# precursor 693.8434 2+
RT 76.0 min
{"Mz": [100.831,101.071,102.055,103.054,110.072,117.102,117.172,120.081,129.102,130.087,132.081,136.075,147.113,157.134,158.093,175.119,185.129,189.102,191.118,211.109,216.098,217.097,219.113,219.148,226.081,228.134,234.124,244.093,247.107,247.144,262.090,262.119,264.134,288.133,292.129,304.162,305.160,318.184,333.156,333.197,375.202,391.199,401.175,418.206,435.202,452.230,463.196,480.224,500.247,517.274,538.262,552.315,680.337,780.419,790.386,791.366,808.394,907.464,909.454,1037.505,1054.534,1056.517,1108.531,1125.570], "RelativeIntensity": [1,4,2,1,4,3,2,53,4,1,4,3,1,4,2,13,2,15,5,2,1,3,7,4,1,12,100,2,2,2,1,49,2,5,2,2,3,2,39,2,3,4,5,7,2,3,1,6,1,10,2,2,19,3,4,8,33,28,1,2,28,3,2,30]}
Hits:
- [Carbamidomethyl]-GFAFVQYVNER [moderate, 70%]
- something else [very low, 30%]
Explained peaks:
101.071	immonium Q
102.055	immonium E
120.081	immonium F
136.075	immonium Y
158.093	y1-NH3
175.119	y1
191.118	int(FA-CO)
216.098	int(NE-CO)
219.113	int(FA)
219.148	int(FV-CO)
226.081	int(NE-H2O)
228.134	int(VQ)
234.124	a2
244.093	int(NE)
247.144	int(FV)
262.119	b2
264.134	int(QY-CO)
292.129	int(QY)
304.162	y2
305.160	a3
318.184	int(AFV)
333.156	b3
375.202	int(FVQ)
391.199	int(VQY)
401.175	y3-NH3
418.206	y3
452.230	a4
480.224	b4
500.247	y4-NH3
517.274	y4
538.262	int(FVQY)
680.337	y5
790.386	y6-H2O
791.366	y6-NH3
808.394	y6
907.464	y7
1037.505	y8-NH3
1054.534	y8
1125.570	y9

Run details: Organisms in this study: Escherichia coli and Homo sapiens. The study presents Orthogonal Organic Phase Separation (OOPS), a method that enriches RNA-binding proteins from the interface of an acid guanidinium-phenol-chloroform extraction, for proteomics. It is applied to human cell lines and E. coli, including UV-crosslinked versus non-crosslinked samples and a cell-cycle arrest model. The proteins were cleaved with trypsin. The peptide ions were fragmented by HCD.